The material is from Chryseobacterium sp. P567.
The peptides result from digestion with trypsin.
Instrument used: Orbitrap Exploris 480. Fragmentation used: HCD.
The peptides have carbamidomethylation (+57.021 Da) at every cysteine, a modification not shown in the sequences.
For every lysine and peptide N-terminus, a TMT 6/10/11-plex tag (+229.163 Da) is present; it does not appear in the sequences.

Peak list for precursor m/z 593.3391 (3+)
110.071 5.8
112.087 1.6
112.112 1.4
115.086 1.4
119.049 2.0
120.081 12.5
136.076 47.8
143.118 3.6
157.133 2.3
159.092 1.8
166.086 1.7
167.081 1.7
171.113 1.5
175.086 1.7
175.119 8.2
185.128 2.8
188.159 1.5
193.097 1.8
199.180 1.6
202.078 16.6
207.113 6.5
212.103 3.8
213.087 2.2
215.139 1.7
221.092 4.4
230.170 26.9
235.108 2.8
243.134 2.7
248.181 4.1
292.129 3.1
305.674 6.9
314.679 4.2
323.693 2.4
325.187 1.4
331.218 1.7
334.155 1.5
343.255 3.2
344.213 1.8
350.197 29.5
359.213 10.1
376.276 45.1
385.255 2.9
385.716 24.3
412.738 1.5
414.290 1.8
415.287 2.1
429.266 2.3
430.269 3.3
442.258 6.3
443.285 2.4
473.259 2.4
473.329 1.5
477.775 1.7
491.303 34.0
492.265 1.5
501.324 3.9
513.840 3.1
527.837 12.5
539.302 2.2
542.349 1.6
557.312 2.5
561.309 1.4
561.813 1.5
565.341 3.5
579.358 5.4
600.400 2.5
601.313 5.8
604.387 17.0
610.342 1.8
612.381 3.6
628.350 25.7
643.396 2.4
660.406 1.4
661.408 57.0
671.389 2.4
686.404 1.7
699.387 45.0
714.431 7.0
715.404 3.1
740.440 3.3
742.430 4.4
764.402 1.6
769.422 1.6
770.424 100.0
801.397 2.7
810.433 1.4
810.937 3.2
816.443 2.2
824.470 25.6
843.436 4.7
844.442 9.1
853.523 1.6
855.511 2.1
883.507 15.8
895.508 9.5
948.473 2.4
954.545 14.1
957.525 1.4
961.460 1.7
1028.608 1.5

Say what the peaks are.
376.276: y1+ +K, 491.303: y2+ +D, 604.387: y3+ +L, 661.408: y4+ +G, 824.470: y5+ +Y, 412.738: y5++, 895.508: y6+ +A, 359.213: b1+ +E, 557.312: b3+ +PT, 628.350: b4+ +A, 699.387: b5+ +A, 770.424: b6+ +A, 883.507: b7+ +L, 954.545: b8+ +A, 643.396: y4-H2O+, 539.302: b3-H2O+, 610.342: b4-H2O+, 331.218: a1+, 671.389: a5+, 742.430: a6+, 855.511: a7+, 143.118: internal-GL-CO, 157.133: internal-AL-CO, 171.113: internal-GL, 185.128: internal-AL, 193.097: internal-YG-CO, 207.113: internal-AY-CO, 221.092: internal-YG, 235.108: internal-AY, 292.129: internal-AYG, 136.076: imm. Y, 230.170: tag ion

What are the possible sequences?
EPTAAALAYGLDK
Conf.: 99%

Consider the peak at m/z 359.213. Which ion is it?
The signal at m/z 359.213 corresponds to b1+, namely the first residue (E), charge 1+.

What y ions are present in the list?
y1, y2, y3, y4, y5 and y6.